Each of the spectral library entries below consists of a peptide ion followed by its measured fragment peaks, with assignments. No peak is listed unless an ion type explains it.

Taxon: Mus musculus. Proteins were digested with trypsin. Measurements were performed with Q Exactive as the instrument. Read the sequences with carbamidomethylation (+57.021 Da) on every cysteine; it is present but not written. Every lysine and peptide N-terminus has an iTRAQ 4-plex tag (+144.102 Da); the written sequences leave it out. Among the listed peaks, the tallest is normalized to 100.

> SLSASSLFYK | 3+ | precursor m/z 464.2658
(120.081,94)(imm. F) (136.076,39)(imm. Y) (145.108,18)(cleaved tag) (173.129,6)(internal LS-CO) (201.123,4)(internal LS)
(204.146,3)(a1) (232.141,12)(b1) (291.215,100)(y1) (345.226,12)(b2) (404.263,4)(a3)
(414.247,20)(b3-H2O) (432.257,24)(b3) (436.266,4)(y2-H2O) (454.278,88)(y2) (485.284,23)(b4-H2O)
(503.294,26)(b4) (572.316,27)(b5-H2O) (590.328,12)(b5) (601.349,46)(y3) (649.366,3)(a6)
(659.349,40)(b6-H2O) (677.358,12)(b6) (714.431,3)(y4) (772.436,7)(b7-H2O)
Confidence: 99%

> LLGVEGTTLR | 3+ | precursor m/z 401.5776
(102.055,17)(imm. E) (112.087,4)(imm. R-NH3) (145.108,29)(cleaved tag) (158.092,19)(y1-NH3) (175.119,100)(y1)
(230.198,9)(a1) (258.193,17)(b1) (271.176,17)(y2-NH3) (288.203,20)(y2) (371.278,7)(b2)
(389.250,16)(y3) (428.299,42)(b3) (490.298,7)(y4) (499.373,9)(a4) (527.367,9)(b4)
(529.309,10)(y5-H2O) (547.320,20)(y5) (658.351,9)(y6-H2O) (676.363,5)(y6)
Confidence: 99%

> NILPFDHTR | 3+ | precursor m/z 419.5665
(110.071,57)(imm. H) (112.087,5)(imm. R-NH3) (120.081,26)(imm. F) (145.108,42)(cleaved tag) (158.092,26)(y1-NH3)
(175.119,100)(y1) (259.152,44)(b1) (276.167,12)(y2) (344.241,13)(a2) (372.236,56)(b2)
(395.214,4)(y3-H2O) (396.196,4)(y3-NH3) (413.225,38)(y3) (457.325,6)(a3) (485.320,25)(b3)
(528.253,14)(y4) (675.321,11)(y5) (772.374,11)(y6)
Confidence: 99%